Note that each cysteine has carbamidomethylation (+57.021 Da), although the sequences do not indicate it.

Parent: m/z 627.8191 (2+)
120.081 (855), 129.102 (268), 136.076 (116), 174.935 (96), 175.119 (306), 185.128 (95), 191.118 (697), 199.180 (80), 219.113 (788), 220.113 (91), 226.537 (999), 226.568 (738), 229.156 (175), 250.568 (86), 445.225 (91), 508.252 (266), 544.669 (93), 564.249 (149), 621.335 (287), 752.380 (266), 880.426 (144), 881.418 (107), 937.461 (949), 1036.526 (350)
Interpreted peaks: 175.12 [y1 +R], 508.25 [y4 +AFD], 621.34 [y5 +L], 752.38 [y6 +M], 937.46 [y8 +GQ], 1036.53 [y9 +V], 219.11 [b2 +AF], 191.12 [a2], 185.13 [int LA], 120.08 [imm(F)]
Candidate sequences:
1. AFVGQMLAFDR [secure]
PTMs: none | Calculated mass: 1253.6227 Da | Precursor error: +0.8 ppm | Explained intensity: 60% | Cleavages seen: 6 of 10 | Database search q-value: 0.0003 | Precursor neutral mass: 1253.624 Da | Order not fixed by the main ion series: A1-F2, G4-Q5, A8-D10

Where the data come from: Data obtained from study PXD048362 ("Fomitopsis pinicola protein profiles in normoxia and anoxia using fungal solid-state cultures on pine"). Species sampled: Fomitopsis pinicola. Protease used: trypsin. Acquisition instrument: Orbitrap Exploris 480.